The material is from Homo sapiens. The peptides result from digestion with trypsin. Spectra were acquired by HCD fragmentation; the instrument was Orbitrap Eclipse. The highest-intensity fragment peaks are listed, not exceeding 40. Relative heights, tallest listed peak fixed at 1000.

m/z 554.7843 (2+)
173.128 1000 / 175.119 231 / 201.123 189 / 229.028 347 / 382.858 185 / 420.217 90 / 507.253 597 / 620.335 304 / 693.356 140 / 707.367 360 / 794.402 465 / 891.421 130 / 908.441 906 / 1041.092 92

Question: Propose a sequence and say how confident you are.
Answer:
#1 SLNSSISSSAR, probability 0.99

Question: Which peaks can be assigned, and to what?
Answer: 173.128 a2; 908.441 y9; 507.253 y5; 794.402 y8; 707.367 y7; 620.335 y6; 175.119 y1; 201.123 b2; 891.421 y9-NH3; 420.217 y4

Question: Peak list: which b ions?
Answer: b2.

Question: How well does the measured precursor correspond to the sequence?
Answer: The m/z calculates to 554.7833, so the error is +1.8 ppm.

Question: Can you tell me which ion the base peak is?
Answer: You are looking at a2 at m/z 173.128, which corresponds to the first 2 residues (SL), charge 1+, minus CO.

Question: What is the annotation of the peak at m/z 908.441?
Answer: It is y9 at m/z 908.441: the last 9 residues (NSSISSSAR), charge 1+.